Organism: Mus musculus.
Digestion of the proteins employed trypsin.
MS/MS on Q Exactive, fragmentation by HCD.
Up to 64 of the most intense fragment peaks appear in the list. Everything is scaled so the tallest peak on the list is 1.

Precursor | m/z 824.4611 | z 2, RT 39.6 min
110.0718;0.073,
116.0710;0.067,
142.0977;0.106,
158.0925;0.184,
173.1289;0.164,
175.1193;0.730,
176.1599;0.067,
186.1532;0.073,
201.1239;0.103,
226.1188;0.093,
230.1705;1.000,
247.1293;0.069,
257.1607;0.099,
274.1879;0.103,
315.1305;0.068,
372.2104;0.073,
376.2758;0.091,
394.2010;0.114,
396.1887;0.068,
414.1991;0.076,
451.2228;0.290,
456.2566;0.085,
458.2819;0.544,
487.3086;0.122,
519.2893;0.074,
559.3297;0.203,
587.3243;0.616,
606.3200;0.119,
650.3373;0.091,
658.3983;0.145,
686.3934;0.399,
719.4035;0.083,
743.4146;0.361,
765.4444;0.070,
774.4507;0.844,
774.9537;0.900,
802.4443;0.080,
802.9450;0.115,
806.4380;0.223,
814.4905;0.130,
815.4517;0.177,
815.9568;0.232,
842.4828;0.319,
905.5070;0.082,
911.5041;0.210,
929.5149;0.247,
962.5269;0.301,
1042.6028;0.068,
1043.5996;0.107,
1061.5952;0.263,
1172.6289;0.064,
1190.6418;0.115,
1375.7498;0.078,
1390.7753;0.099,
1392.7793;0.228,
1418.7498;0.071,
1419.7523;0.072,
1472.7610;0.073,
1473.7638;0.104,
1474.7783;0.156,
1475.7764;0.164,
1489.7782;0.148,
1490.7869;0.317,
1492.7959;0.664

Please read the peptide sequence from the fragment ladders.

The 2+ precursor ion, m/z 824.4611, has neutral mass 1646.908 Da.

y ions in order from the C-terminus, measured from water plus a proton (19.018):
y1 175.1193: +156.1015 = R
y2 274.1879: +99.0686 = V
y? 519.2893: +245.1014 = a gap that may be M + N (this step gives no order)
y? 606.3200: +87.0307 = S
y? 719.4035: +113.0835 = L/I
y? 806.4380: +87.0345 = S
y? 905.5070: +99.0690 = V
y? 962.5269: +57.0199 = G
y? 1061.5952: +99.0683 = V
y? 1190.6418: +129.0466 = E
The last y ion falls 457.27 short of MH+, which corresponds to a gap that may be D + L/I, or E + V, or M + P, after taking off the terminal +229.16 (this step gives no order)

b series | from N-terminus | start H+ (1.007):
b? 458.2819: +457.2746 = a gap that may be D + L/I, or E + V, or M + P, after taking off the terminal +229.16 (this step gives no order)
b? 587.3243: +129.0424 = E
b? 686.3934: +99.0691 = V
b? 743.4146: +57.0212 = G
b? 842.4828: +99.0682 = V
b? 929.5149: +87.0321 = S
b? 1042.6028: +113.0879 = L/I

From these steps alone: [gap 457.2746]EVGVSLS[gap 245.1014]VR. Each L may be isoleucine.

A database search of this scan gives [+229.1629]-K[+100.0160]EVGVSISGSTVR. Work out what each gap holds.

[+229.1629]-K[+100.0160] accounts for the 457.2746 gap (calc. 457.274).
GST accounts for the 245.1014 gap (calc. 245.101).
Total: 1646.904 Da calculated, 1646.908 Da from the precursor.

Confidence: 0.90
Annotated peaks:
175.1193 → y1
274.1879 → y2
519.2893 → y5
606.3200 → y6
719.4035 → y7
806.4380 → y8
905.5070 → y9
962.5269 → y10
1061.5952 → y11
1190.6418 → y12
458.2819 → b1
587.3243 → b2
686.3934 → b3
743.4146 → b4
842.4828 → b5
929.5149 → b6
1042.6028 → b7
158.0925 → y1-NH3
257.1607 → y2-NH3
1172.6289 → y12-H2O
911.5041 → b6-H2O
456.2566 → b6-H2O²⁺
559.3297 → a2
658.3983 → a3
814.4905 → a5
815.4517 → precursor-H2O²⁺
173.1289 → int. SI-CO
201.1239 → int. SI
230.1705 → tag ion
815.9568 → precursor-H2O²⁺+i